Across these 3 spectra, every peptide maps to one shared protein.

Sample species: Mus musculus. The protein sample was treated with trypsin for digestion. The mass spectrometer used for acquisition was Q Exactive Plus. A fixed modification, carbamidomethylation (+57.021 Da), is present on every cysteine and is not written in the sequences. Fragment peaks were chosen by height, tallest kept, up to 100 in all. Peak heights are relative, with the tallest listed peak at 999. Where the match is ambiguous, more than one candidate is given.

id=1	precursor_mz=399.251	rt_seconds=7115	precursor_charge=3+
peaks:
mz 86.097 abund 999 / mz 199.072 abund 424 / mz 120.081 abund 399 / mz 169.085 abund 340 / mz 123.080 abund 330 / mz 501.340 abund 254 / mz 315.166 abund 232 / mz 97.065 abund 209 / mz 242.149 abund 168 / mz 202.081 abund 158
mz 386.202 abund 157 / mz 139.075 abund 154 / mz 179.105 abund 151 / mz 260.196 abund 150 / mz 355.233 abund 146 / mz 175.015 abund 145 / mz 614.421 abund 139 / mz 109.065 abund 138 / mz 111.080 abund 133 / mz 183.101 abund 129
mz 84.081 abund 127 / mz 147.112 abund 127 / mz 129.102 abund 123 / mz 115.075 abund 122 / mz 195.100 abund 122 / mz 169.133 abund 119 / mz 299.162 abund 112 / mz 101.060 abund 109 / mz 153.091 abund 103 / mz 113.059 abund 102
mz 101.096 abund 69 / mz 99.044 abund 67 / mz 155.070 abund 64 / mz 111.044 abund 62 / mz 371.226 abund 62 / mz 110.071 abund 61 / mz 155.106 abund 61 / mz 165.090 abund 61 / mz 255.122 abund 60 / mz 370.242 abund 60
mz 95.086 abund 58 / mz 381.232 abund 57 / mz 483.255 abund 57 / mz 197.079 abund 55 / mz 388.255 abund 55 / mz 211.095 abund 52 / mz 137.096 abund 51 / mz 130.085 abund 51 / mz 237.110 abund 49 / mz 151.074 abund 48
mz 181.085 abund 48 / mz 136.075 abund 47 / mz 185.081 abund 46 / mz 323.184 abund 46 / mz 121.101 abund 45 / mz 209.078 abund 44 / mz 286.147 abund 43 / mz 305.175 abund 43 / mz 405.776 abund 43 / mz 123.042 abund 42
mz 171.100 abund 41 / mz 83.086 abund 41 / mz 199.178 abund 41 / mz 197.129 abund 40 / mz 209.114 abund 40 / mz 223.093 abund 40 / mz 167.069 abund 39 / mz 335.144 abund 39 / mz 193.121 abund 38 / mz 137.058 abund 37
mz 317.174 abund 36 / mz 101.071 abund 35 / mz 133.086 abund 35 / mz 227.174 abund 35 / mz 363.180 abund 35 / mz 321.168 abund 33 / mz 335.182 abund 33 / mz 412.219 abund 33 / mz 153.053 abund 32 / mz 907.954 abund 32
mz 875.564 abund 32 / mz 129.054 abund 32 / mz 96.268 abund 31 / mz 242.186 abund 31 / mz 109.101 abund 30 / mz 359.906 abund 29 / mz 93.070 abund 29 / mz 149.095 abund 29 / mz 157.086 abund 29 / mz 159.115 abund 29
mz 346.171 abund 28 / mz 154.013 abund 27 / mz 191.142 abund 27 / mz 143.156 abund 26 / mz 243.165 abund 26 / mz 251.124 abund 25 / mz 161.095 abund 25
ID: SNLAPVILQLK
Chance of being right: 99%
Peak annotations: [(147.112, "y1+"), (260.196, "y2+"), (388.255, "y3+"), (501.340, "y4+"), (614.421, "y5+"), (405.776, "y7++"), (202.081, "b2+"), (315.166, "b3+"), (386.202, "b4+"), (483.255, "b5+"), (129.102, "y1-H2O+"), (130.085, "y1-NH3+"), (242.186, "y2-H2O+"), (370.242, "y3-H2O+"), (371.226, "y3-NH3+"), (355.233, "internal-ILQ"), (84.081, "Imm-K-NH3"), (86.097, "Imm-L/I"), (101.071, "Imm-Q")]

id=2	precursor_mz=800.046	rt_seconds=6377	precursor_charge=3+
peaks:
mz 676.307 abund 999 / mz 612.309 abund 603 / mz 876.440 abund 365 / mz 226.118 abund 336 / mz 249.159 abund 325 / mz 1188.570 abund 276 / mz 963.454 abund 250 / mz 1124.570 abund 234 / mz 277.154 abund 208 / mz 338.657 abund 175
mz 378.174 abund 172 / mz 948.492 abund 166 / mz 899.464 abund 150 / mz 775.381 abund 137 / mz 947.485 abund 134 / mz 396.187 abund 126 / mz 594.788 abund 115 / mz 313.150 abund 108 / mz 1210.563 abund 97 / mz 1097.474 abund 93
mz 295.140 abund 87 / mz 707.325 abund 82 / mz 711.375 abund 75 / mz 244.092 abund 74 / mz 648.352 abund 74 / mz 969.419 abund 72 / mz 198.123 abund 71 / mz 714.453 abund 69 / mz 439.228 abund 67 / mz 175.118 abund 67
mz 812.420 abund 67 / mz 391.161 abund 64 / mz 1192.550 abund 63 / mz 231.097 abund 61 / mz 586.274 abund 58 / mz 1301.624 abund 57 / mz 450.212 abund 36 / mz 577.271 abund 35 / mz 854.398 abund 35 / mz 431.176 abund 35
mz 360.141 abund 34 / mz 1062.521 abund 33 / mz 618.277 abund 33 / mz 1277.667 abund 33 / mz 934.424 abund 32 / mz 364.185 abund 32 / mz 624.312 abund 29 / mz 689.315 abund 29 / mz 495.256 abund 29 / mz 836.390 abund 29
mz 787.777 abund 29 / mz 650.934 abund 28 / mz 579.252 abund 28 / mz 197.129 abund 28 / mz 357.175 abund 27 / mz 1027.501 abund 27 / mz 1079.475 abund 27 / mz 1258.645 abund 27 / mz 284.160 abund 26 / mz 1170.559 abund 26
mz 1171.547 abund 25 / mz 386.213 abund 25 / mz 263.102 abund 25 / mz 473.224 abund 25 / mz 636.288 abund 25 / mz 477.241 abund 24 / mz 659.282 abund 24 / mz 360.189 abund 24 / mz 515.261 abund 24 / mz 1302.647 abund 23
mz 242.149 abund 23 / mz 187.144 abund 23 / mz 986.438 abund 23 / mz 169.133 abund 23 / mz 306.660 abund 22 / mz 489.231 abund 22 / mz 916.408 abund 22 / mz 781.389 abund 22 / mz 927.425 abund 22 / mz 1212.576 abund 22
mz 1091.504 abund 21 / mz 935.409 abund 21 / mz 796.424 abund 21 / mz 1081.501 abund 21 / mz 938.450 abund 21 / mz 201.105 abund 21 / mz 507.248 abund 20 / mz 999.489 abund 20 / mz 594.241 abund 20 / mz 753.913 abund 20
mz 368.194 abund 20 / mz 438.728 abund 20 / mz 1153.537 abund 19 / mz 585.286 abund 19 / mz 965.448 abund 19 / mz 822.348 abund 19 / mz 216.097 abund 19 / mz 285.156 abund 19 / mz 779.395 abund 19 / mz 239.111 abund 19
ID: LYTEEAFDQLPQSTVPEM(+15.99)QR
Chance of being right: 99%
Peak annotations: [(175.118, "y1+"), (450.212, "y3+"), (579.252, "y4+"), (676.307, "y5+"), (338.657, "y5++"), (775.381, "y6+"), (963.454, "y8+"), (1091.504, "y9+"), (1188.570, "y10+"), (594.788, "y10++"), (277.154, "b2+"), (507.248, "b4+"), (636.288, "b5+"), (707.325, "b6+"), (854.398, "b7+"), (969.419, "b8+"), (1097.474, "b9+"), (1210.563, "b10+"), (386.213, "y3-CH4SO+"), (612.309, "y5-CH4SO+"), (659.282, "y5-NH3+"), (306.660, "y5-CH4SO++"), (711.375, "y6-CH4SO+"), (812.420, "y7-CH4SO+"), (473.224, "y8-H2O++"), (1124.570, "y10-CH4SO+"), (1170.559, "y10-H2O+"), (1171.547, "y10-NH3+"), (586.274, "y10-NH3++"), (360.189, "b3-H2O+"), (489.231, "b4-H2O+"), (618.277, "b5-H2O+"), (689.315, "b6-H2O+"), (836.390, "b7-H2O+"), (1079.475, "b9-H2O+"), (1192.550, "b10-H2O+"), (249.159, "a2+"), (169.133, "internal-VP-CO"), (197.129, "internal-VP"), (198.123, "internal-PQ-CO"), (216.097, "internal-QS"), (226.118, "internal-PQ"), (231.097, "internal-TE"), (242.149, "internal-QL"), (244.092, "internal-DQ"), (263.102, "internal-FD"), (295.140, "internal-PQS-H2O"), (313.150, "internal-PQS"), (357.175, "internal-DQL"), (360.141, "internal-TEE"), (391.161, "internal-FDQ"), (431.176, "internal-TEEA")]

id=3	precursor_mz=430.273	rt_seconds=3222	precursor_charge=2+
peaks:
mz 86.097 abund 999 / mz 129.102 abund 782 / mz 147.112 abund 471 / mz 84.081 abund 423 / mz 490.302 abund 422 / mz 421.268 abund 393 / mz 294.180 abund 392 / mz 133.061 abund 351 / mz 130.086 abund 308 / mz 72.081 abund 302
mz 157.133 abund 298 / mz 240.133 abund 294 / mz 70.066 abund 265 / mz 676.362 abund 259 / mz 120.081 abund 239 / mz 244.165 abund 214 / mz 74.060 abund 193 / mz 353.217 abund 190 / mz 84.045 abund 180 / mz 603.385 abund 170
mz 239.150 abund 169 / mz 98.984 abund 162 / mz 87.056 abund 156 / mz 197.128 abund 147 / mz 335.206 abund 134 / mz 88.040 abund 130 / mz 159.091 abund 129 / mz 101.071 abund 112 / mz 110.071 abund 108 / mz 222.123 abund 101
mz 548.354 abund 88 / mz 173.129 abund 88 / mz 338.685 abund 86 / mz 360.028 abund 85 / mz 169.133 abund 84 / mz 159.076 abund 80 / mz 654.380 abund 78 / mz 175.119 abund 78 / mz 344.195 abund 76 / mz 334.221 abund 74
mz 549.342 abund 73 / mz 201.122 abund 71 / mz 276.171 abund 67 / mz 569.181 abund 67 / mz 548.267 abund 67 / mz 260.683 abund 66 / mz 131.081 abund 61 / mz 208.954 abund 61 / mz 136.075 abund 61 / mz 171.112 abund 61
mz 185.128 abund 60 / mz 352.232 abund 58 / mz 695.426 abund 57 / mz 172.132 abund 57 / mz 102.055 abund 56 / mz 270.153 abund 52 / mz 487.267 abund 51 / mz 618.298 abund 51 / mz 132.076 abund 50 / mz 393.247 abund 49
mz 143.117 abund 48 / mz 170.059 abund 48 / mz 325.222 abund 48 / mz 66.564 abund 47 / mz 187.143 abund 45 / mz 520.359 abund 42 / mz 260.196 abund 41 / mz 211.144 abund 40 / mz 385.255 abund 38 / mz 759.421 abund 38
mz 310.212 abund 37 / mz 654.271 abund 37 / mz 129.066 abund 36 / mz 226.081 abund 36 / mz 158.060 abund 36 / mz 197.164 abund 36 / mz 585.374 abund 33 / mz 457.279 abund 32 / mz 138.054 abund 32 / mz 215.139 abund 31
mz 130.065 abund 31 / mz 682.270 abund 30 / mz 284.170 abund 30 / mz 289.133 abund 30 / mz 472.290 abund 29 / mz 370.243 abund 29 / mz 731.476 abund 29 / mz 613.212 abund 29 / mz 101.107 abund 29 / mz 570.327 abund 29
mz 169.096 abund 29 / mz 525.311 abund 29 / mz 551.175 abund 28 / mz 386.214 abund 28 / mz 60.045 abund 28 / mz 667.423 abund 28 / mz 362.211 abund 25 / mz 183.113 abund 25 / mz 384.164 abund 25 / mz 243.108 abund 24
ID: QKLPVFK
Chance of being right: 99%
Peak annotations: [(147.112, "y1+"), (294.180, "y2+"), (393.247, "y3+"), (490.302, "y4+"), (603.385, "y5+"), (731.476, "y6+"), (370.243, "b3+"), (129.102, "y1-H2O+"), (130.086, "y1-NH3+"), (276.171, "y2-H2O+"), (472.290, "y4-H2O+"), (239.150, "b2-H2O+"), (240.133, "b2-NH3+"), (352.232, "b3-H2O+"), (353.217, "b3-NH3+"), (548.354, "b5-H2O+"), (549.342, "b5-NH3+"), (695.426, "b6-H2O+"), (101.071, "a1+"), (421.268, "precursor-H2O++"), (169.133, "internal-PV-CO"), (197.128, "internal-PV"), (211.144, "internal-LP"), (310.212, "internal-LPV"), (344.195, "internal-PVF"), (457.279, "internal-LPVF"), (70.066, "Imm-P"), (72.081, "Imm-V"), (84.045, "Imm-Q-NH3"), (84.081, "Imm-K-NH3"), (86.097, "Imm-L/I"), (101.107, "Imm-K"), (120.081, "Imm-F")]

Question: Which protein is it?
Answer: Probable ATP-dependent RNA helicase DHX35 (Dhx35, A2ACQ1).

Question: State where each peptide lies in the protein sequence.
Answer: QKLPVFK (52-58), LYTEEAFDQLPQSTVPEMQR (405-424), SNLAPVILQLK (425-435).

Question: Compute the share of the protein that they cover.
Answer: Coverage 5% (38/703 residues).